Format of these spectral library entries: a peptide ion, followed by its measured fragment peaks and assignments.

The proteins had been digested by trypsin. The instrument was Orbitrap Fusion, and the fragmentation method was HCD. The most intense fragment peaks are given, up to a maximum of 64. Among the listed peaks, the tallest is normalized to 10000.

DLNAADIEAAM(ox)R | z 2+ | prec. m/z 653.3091
120.081   4028;
126.091   1261;
129.102   4680;
130.086   1860;
136.075   5200;
143.118   1453;
147.112   3530;
157.133   970;
158.092   1698 = y1-NH3;
159.091   1886;
169.133   1234;
171.113   891;
173.092   1011;
173.128   2288;
173.467   1448;
175.119   3125 = y1;
183.112   1584;
185.165   2380;
186.087   1788;
187.107   1149;
187.144   1170;
193.097   985;
197.128   1479;
199.180   1135;
200.139   1379;
201.123   10000 = a2;
204.134   1426;
213.160   1238;
215.139   1493;
219.079   1260;
227.139   882;
228.134   1703;
229.118   3245 = b2;
233.130   1033;
243.134   889;
254.150   1229;
258.145   902;
272.174   1611;
318.148   2322;
325.187   1097;
343.161   4148 = b3;
372.152   1158 = internal NAAD;
400.230   1532 = y4-CH4SO;
414.199   2108 = b4;
440.215   923;
464.229   1862 = y4;
471.293   1166;
529.274   1410 = y5-CH4SO;
559.284   1148;
593.272   3108 = y5;
642.358   2261 = y6-CH4SO;
706.357   2527 = y6;
757.385   3652 = y7-CH4SO;
794.380   1149;
821.383   4197 = y7;
828.422   3452 = y8-CH4SO;
831.431   900;
892.420   3882 = y8;
895.436   1155;
899.459   1805 = y9-CH4SO;
963.458   1448 = y9;
1002.486   891;
1013.502   1143 = y10-CH4SO;
1017.519   1018
Est. probability: 0.99

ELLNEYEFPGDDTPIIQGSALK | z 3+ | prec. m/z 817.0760
173.458   839;
173.468   612;
183.149   2061 = internal PI-CO;
197.128   586;
199.180   863 = internal LL-CO;
211.144   1157 = internal PI;
215.139   1744 = a2;
225.123   399 = b2-H2O;
227.175   737 = internal LL;
228.134   827 = internal LN;
243.133   1473 = b2;
244.092   922 = internal NE;
260.196   453 = y2;
270.108   1591 = internal PGD;
293.113   720 = internal EY;
324.228   401 = internal PII;
331.234   375 = y3;
338.207   427 = b3-H2O;
356.218   392 = b3;
357.176   624 = internal LNE;
385.135   3625 = internal PGDD;
388.145   481;
407.156   564 = internal NEY;
440.179   567 = internal YEF;
442.192   735;
458.188   588;
463.786   4500 = y9²⁺;
466.796   396;
468.172   1191;
470.260   510 = b4;
475.287   1917 = y5;
486.182   1702 = internal PGDDT;
499.962   358;
532.204   381;
536.197   529 = internal NEYE;
581.292   1071 = b5-H2O;
582.287   405;
586.319   634 = y6-NH3;
599.303   596 = b5;
603.345   2015 = y6;
633.251   495;
697.368   968 = y14-H2O²⁺;
706.373   2136 = y14²⁺;
716.429   3757 = y7;
745.341   390 = b6-NH3;
762.367   508 = b6;
770.901   365 = y15-H2O²⁺;
771.403   391 = y15-H2O²⁺+i;
779.907   466 = y15²⁺;
781.410   508;
829.512   1372 = y8;
874.384   812 = b7-NH3;
891.406   914 = b7;
925.386   492;
926.564   10000 = y9;
931.581   880;
1021.450   851 = b8-NH3;
1027.611   913 = y10;
1038.476   1270 = b8;
1142.638   586 = y11;
1220.623   464;
1314.688   656 = y13;
1393.724   456 = y14-H2O;
1411.734   873 = y14
Est. probability: 0.99